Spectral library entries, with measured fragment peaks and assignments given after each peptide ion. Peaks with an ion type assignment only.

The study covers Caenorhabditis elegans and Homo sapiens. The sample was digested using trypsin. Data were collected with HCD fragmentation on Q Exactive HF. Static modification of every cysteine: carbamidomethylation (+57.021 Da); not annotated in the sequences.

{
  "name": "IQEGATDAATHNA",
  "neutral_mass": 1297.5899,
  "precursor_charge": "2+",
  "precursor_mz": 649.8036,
  "mass_to_charge": [101.072, 102.056, 110.072, 187.072, 204.100, 225.124, 242.150, 258.108, 341.157, 371.191, 442.207, 513.243, 584.263, 699.308, 800.342, 928.413, 1039.433, 1057.459],
  "RelativeIntensity": [25, 34, 54, 14, 17, 45, 100, 27, 64, 12, 28, 17, 36, 18, 11, 13, 17, 43],
  "assignment": ["immonium Q", "immonium E", "immonium H", "y2-NH3", "y2", "b2-NH3", "b2", "internal-EGA", "y3", "b3", "y4", "y5", "y12-H2O^2+", "y7", "y8", "y10", "y11-H2O", "y11"]
}
Assignment confidence: confident

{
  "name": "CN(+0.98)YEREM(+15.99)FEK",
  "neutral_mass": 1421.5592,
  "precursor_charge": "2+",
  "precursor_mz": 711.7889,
  "mass_to_charge": [102.055, 120.081, 129.103, 130.087, 136.076, 147.113, 258.145, 259.039, 276.065, 276.154, 423.223, 679.788, 853.316, 1000.367, 1147.521, 1276.464],
  "RelativeIntensity": [18, 34, 52, 43, 30, 75, 30, 10, 31, 22, 8, 100, 12, 7, 10, 8],
  "assignment": ["immonium E", "immonium F", "y1-H2O", "y1-NH3", "immonium Y", "y1", "y2-H2O", "b2-NH3", "b2", "y2", "y3", "prec-CH4SO^2+", "b6", "b7", "y8", "b9"]
}
Assignment confidence: confident

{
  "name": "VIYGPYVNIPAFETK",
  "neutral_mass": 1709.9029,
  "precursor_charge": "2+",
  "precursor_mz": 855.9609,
  "mass_to_charge": [120.081, 127.087, 129.103, 130.086, 136.076, 147.113, 155.081, 169.097, 185.165, 200.140, 213.160, 221.091, 228.134, 233.128, 248.161, 261.123, 316.165, 318.145, 359.193, 377.199, 417.215, 445.207, 474.234, 524.271, 546.254, 587.319, 595.308, 639.841, 674.355, 692.362, 805.448, 919.492, 1018.556, 1181.617, 1278.665, 1335.696, 1498.740],
  "RelativeIntensity": [18, 5, 7, 4, 36, 8, 12, 5, 64, 5, 38, 4, 5, 24, 15, 21, 6, 20, 8, 5, 9, 17, 11, 10, 7, 8, 3, 9, 7, 100, 14, 34, 19, 7, 9, 9, 5],
  "assignment": ["immonium F", "internal-GP-CO", "y1-H2O", "y1-NH3", "immonium Y", "y1", "internal-GP", "internal-PA", "a2", "internal-NI-CO", "b2", "internal-YG", "internal-NI", "internal-PY-CO", "y2", "internal-PY", "internal-PAF", "internal-YGP", "y3-H2O", "y3", "internal-GPYV", "internal-PAFE", "internal-PYVN", "y4", "internal-PAFET", "internal-PYVNI", "y5", "y11^2+", "y6-H2O", "y6", "y7", "y8", "y9", "y10", "y11", "y12", "y13"]
}
Assignment confidence: confident